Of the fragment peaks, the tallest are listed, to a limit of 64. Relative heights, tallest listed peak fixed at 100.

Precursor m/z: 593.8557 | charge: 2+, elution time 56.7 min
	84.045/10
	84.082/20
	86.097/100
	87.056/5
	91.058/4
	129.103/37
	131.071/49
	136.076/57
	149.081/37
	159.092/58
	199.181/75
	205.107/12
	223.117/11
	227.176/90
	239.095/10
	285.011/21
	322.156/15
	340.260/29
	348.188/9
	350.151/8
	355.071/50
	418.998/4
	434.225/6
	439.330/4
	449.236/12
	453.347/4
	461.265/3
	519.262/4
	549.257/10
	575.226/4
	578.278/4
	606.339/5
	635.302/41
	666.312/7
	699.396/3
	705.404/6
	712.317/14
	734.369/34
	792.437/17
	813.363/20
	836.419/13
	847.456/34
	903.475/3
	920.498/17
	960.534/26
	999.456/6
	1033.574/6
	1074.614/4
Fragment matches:
348.188	y4
449.236	y5
578.278	y6
635.302	y7
734.369	y8
847.456	y9
960.534	y10
227.176	b2
340.260	b3
453.347	b4
129.103	y1-18
199.181	a2
439.330	internal LILV
84.045	E-18 immonium
84.082	K-17 immonium
86.097	L/I immonium
Peptide call: ILILVGETGSGK, 0.50 / IIIIVGETGSGK, 0.50
These differ only by I and L, which have the same mass.
Measured neutral mass: 1185.697 Da

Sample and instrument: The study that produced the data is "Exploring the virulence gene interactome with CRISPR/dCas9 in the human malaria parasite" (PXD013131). The sample originates from Plasmodium falciparum 3D7. Digest: trypsin. Instrument and fragmentation method: Q Exactive HF-X, HCD.